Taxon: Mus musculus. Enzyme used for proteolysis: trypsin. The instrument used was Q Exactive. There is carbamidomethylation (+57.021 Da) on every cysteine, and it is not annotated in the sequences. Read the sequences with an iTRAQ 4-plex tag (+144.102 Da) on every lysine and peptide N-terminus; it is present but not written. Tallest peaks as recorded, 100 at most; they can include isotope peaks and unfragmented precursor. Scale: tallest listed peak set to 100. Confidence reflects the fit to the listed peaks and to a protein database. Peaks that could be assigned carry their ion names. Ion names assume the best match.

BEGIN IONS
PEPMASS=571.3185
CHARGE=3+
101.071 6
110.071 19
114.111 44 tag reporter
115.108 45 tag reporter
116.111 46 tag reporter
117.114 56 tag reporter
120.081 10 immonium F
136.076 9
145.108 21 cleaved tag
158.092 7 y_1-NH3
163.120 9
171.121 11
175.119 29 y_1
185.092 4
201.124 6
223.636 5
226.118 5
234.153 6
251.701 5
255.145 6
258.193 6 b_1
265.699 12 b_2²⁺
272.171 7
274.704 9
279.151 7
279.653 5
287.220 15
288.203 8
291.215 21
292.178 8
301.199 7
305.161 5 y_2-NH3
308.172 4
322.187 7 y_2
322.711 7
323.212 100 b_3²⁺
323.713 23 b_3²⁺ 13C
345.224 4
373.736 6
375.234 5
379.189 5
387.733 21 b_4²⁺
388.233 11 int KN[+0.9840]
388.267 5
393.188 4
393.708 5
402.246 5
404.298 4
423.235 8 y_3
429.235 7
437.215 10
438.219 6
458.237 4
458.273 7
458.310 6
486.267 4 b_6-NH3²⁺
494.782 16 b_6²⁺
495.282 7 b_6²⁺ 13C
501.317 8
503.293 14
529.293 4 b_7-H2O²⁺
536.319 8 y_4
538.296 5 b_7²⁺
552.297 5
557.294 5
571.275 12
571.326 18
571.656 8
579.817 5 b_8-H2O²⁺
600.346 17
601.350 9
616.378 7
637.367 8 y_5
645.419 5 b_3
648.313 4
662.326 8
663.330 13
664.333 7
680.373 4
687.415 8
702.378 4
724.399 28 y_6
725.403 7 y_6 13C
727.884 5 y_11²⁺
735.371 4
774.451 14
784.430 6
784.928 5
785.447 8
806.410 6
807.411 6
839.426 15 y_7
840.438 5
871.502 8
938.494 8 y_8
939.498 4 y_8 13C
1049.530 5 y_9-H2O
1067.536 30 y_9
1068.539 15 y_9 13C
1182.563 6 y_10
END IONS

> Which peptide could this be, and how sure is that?
IKN[+0.9840]EVDSTLTFR
Assignment confidence: 99%
Also possible: n/a

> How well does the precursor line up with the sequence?
The mass error is -3.5 ppm, as the calculated m/z is 571.3205.

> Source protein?
Succinate dehydrogenase [ubiquinone] iron-sulfur subunit, mitochondrial (Sdhb, Q9CQA3), residues 81 to 92.

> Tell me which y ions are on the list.
y1, y2, y3, y4, y5, y6, y7, y8, y9, y10 and y11.

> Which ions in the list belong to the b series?
b1, b2, b3, b4, b6 and b7.